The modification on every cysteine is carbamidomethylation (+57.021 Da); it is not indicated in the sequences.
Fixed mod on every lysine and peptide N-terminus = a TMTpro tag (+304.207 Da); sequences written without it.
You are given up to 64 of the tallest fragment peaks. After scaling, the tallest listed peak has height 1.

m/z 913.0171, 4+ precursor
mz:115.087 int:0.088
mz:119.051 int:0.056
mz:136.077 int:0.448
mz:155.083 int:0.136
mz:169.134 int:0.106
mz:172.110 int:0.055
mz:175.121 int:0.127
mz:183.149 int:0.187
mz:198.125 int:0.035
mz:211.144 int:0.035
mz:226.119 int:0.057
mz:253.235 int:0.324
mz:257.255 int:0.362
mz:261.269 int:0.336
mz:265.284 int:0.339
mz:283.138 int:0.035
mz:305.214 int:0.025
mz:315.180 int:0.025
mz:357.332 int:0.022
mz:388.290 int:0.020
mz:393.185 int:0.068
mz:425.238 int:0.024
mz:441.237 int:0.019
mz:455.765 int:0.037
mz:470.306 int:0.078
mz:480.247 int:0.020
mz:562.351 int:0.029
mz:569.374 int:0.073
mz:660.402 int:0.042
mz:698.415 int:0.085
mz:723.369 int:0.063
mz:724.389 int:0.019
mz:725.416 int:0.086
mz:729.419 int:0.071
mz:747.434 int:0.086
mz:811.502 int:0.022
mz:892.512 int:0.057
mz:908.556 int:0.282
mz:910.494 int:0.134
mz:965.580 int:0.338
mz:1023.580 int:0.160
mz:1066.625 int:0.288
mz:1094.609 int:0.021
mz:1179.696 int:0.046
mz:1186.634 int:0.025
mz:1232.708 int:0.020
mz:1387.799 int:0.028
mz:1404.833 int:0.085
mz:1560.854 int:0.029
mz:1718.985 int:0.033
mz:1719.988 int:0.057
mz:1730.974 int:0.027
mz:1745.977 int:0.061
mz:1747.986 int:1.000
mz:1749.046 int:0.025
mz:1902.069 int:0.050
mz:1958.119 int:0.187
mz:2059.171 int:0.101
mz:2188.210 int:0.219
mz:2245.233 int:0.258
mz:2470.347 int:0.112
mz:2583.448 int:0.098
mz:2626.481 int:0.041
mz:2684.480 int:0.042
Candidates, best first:
1. IGGAGSYIYEKPLTEGPQITGPIEVPVVR (confidence 99%)
PTMs: only the fixed ones
Formula: C155[13C]14H272N36[15N]4O48
Monoisotopic mass: 3648.0424 Da
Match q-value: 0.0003
Neutral mass: 3648.039 Da
Order not shown by the fragments: I1-G5, E10-K11, P12-L13, P17-Q18, P26-V28
Explained peaks: y1 (175.121) | y4 (470.306) | y5 (569.374) | y6 (698.415) | y7 (811.502) | y8 (908.556) | y9 (965.580) | y10 (1066.625) | y11 (1179.696) | y13 (1404.833) | y18 (1902.069) | y21 (2626.481) | b5 (660.402) | b6 (747.434) | b7 (910.494) | b8 (1023.580) | b9 (1186.634) | b11 (1747.986) | b13 (1958.119) | b14 (2059.171) | b15 (2188.210) | b15^2+ (1094.609) | b16 (2245.233) | b18 (2470.347) | b19 (2583.448) | b20 (2684.480) | y13-NH3 (1387.799) | b6-H2O (729.419) | b11-NH3 (1730.974) | a11 (1719.988) | int GP (155.083) | int PL-CO (183.149) | int PQ-CO (198.125) | int PL (211.144) | int PQ (226.119) | int GPQ (283.138) | int EVPV (425.238) | int PLTE (441.237) | int EK (562.351) | int YEK (725.416) | immonium Y (136.077) | cleaved tag (305.214)

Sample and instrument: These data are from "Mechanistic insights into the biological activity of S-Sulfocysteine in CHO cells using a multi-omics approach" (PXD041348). The sample is from Cricetulus griseus. Sample details: run type: fraction series; strain: CHO-K1 GS; material: cells; extract: tryptic peptides, high pH reversed-phase fraction; fraction: fraction 3. Digestion protease: trypsin. What were the spectra measured on? timsTOF Pro.